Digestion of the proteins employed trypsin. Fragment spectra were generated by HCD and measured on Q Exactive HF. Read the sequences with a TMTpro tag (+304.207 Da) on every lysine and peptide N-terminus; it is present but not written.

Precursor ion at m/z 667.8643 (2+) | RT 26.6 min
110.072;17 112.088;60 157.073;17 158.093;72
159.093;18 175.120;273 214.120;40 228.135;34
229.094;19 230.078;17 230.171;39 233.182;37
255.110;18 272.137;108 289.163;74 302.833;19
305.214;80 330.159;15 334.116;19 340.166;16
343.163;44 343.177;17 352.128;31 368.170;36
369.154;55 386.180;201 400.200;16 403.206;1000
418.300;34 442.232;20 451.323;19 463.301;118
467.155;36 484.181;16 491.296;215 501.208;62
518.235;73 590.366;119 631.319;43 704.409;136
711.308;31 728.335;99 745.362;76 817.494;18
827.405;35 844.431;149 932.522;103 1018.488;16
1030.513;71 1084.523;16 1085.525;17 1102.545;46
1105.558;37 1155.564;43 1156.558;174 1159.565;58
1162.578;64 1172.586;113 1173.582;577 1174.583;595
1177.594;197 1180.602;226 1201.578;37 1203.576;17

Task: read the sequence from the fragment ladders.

The precursor at m/z 667.8643 with charge 2+ has a neutral mass of 1333.714 Da.

y-ion series, C-terminus onward, starting at 19.018 (water plus a proton):
y1 175.120: +156.102 = R
y2 289.163: +114.043 = N
y3 403.206: +114.043 = N
y4 518.235: +115.029 = D
y5 631.319: +113.084 = L/I
y6 745.362: +114.043 = N
y7 844.431: +99.069 = V
Interval from the last y ion to the full peptide (MH+): 490.29 = W with the terminal +304.21

b ladder, read from the N-terminal end, beginning with a proton (1.007):
b1 491.296: +490.289 = W with the terminal +304.21
b2 590.366: +99.070 = V
b3 704.409: +114.043 = N
b4 817.494: +113.085 = L/I
b5 932.522: +115.028 = D
Remainder from the last b ion to MH+ minus water: 384.19 = a gap that this step does not resolve

Matched to WVNLDNNR, 1333.706 Da calc. Note that the steps do not separate L from I.

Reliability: 0.99
Fragment assignments:
112.088: imm R-NH3
158.093: y1-NH3
159.093: imm W
175.120: y1
214.120: int VN
228.135: int NL
229.094: int NN
230.078: int DN
272.137: y2-NH3
289.163: y2
305.214: tag ion
343.163: int NLD
386.180: y3-NH3
403.206: y3
442.232: int VNLD
463.301: a1
491.296: b1
501.208: y4-NH3
518.235: y4
590.366: b2
631.319: y5
704.409: b3
728.335: y6-NH3
745.362: y6
817.494: b4
827.405: y7-NH3
844.431: y7
932.522: b5